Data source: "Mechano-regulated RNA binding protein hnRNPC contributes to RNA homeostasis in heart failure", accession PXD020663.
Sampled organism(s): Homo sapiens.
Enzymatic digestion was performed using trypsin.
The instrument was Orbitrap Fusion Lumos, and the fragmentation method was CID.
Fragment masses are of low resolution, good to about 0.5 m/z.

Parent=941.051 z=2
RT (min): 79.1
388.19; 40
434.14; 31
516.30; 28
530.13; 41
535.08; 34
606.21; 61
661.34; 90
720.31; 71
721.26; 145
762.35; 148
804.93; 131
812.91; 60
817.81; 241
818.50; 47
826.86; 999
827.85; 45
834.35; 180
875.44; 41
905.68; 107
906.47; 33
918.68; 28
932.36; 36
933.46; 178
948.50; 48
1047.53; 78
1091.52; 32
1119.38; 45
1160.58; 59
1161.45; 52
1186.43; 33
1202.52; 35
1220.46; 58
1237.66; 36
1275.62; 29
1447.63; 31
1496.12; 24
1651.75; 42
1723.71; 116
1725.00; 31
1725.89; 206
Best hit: (+304.21)-ETADLVWTK(+304.21)PL
Reliability: very high, 99%
Alternatives: none in contention
Modifications: a TMTpro tag on the N-terminus and a TMTpro tag on K9; Calculated monoisotopic mass: 1880.0904 Da; Bonds covered: 10 of 10; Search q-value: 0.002; From protein: Titin (TTN, Q8WZ42); Organism: Homo sapiens; Observed mass: 1880.087 Da; Cleavage: one end was not made by the enzyme
Ion assignments: 661.34 [y3], 762.35 [y4], 948.50 [y5], 1047.53 [y6], 1160.58 [y7], 1275.62 [y8], 1447.63 [y10], 434.14 [b1], 535.08 [b2], 606.21 [b3], 721.26 [b4], 834.35 [b5], 933.46 [b6], 1119.38 [b7], 1220.46 [b8], 826.86 [b9++], 875.44 [b10++], 1202.52 [b8-H2O], 817.81 [b9-H2O++], 1091.52 [a7], 1161.45 [y7 isotope]